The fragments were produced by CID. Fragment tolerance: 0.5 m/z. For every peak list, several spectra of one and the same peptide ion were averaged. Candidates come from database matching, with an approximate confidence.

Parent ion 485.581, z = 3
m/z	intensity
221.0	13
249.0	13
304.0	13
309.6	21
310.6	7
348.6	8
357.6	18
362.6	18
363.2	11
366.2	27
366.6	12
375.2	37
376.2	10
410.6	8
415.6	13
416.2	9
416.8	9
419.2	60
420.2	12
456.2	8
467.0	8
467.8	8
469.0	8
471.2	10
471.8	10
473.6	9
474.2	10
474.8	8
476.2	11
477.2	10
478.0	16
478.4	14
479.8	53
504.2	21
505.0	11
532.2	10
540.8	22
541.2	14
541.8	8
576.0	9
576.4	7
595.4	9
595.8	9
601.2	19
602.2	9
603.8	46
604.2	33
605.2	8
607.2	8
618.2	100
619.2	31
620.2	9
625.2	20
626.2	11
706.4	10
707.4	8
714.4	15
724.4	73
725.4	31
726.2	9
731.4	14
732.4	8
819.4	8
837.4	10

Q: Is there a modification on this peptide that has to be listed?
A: No, none.

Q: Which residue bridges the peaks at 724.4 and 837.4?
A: gap=113.0; residue=leucine or isoleucine (L/I); residue mass=113.1

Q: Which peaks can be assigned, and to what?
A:
  618.2 y5
  724.4 b6
  419.2 b7²⁺
  603.8 y10²⁺
  375.2 y3
  725.4 b6 iso1
  619.2 y5 iso1
  366.2 y6²⁺
  540.8 b9²⁺
  504.2 y4
  625.2 b5
  601.2 y5-NH3
  362.6 b6²⁺
  731.4 y6
  221.0 a2
  304.0 y2
  249.0 b2
  415.6 y7²⁺
  476.2 b8²⁺
  626.2 b5 iso1
  837.4 b7
  376.2 y3 iso1
  602.2 y5-NH3 iso1
  607.2 b5-H2O
  732.4 y6 iso1
  576.4 b10²⁺

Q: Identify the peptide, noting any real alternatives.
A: {"TFFTQVLNEAER": "99%"}

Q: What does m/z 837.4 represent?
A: It is b7 at m/z 837.4: the first 7 residues (TFFTQVL), charge 1+.

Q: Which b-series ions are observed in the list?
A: b2, b5, b6, b7, b8, b9 and b10.

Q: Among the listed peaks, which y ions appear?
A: y2, y3, y4, y5, y6, y7 and y10.

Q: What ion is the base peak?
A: The ion observed at m/z 618.2 is y5. It represents the last 5 residues (NEAER), charge 1+.